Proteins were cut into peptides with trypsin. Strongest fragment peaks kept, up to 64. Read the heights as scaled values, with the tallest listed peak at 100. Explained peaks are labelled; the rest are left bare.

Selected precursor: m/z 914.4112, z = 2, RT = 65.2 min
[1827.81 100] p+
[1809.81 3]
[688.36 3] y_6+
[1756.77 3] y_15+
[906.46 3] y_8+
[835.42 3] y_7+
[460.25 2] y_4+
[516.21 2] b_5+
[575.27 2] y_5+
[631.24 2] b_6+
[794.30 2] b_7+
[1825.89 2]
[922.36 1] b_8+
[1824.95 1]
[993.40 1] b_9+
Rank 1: APSMEDYQAFLDGEVR - 99%
Modified residues: none
Chemical formula: C79H118N20O28S
Theoretical neutral mass: 1826.8145 Da
Explained intensity: 95%
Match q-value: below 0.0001
Neutral mass: 1826.808 Da